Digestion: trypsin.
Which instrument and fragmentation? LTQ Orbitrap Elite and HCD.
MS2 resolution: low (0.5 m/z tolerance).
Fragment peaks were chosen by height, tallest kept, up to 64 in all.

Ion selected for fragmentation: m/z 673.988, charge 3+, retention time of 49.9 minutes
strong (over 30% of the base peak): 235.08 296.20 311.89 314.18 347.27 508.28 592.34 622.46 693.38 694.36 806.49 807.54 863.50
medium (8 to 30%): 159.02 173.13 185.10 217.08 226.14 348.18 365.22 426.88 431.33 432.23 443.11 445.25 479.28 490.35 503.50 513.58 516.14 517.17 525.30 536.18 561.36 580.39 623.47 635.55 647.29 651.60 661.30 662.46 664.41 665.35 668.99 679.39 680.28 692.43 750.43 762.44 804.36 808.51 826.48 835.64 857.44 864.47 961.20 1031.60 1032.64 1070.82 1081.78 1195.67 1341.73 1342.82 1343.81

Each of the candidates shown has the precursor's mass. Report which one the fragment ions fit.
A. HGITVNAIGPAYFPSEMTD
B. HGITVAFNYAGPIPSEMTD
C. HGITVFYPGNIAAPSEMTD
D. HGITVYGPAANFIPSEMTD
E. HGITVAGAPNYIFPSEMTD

Choose A, HGITVNAIGPAYFPSEMTD. How many b and y ions match? 14 for A, 4 for B, 6 for C, 6 for D and 7 for E.

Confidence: secure
Identified fragments:
235.08,y2+
679.39,y6+
826.48,y7+
508.28,b5+
622.46,b6+
311.89,b6++
693.38,b7+
347.27,b7++
806.49,b8+
863.50,b9+
432.23,b9++
1031.60,b11+
1341.73,b13+
217.08,y2-H2O+
661.30,y6-H2O+
490.35,b5-H2O+
694.36,b7+ 13C
807.54,b8+ 13C
864.47,b9+ 13C
1342.82,b13+ 13C